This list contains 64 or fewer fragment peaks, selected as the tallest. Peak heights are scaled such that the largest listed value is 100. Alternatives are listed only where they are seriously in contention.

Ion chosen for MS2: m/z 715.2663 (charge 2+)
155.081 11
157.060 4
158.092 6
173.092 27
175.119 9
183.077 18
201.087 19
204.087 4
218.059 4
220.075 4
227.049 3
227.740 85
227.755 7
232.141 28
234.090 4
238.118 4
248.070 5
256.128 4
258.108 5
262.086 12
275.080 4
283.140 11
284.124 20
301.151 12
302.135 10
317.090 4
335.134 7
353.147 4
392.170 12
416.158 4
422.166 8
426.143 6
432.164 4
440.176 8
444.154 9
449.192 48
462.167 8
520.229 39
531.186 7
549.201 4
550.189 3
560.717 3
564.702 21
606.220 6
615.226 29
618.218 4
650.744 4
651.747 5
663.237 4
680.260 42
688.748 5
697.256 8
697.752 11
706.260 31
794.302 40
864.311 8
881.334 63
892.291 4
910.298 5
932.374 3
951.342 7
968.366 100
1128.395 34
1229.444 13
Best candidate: EATC(+57.02)SSNC(+57.02)AGC(+57.02)GR (99%)
Modified residues: carbamidomethylation on C4, carbamidomethylation on C8 and carbamidomethylation on C11 | Precursor mass error: +0.0 ppm | Neutral mass: 1428.518 Da | Residues whose order the peaks leave open: none
Matched peaks: 158.09 y1-NH3 | 173.09 a2 | 175.12 y1 | 183.08 b2-H2O | 201.09 b2 | 218.06 int(GC(+57.02)) | 220.08 int(C(+57.02)S-CO) | 232.14 y2 | 234.09 int(TC(+57.02)-CO) | 248.07 int(C(+57.02)S) | 262.09 int(TC(+57.02)) | 275.08 int(NC(+57.02)) | 284.12 b3-H2O | 302.14 b3 | 392.17 y3 | 432.16 y4-NH3 | 444.15 b4-H2O | 449.19 y4 | 462.17 b4 | 520.23 y5 | 531.19 b5-H2O | 549.20 b5 | 564.70 y10^2 | 606.22 y11-H2O^2 | 615.23 y11^2 | 618.22 b6-H2O | 650.74 y12^2 | 663.24 y6-NH3 | 680.26 y6 | 706.26 precursor-H2O^2 | 794.30 y7 | 864.31 y8-NH3 | 881.33 y8 | 892.29 b8-H2O | 910.30 b8 | 951.34 y9-NH3 | 968.37 y9 | 1128.40 y10 | 1229.44 y11

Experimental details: The proteins underwent trypsin digestion. The method of fragmentation was HCD.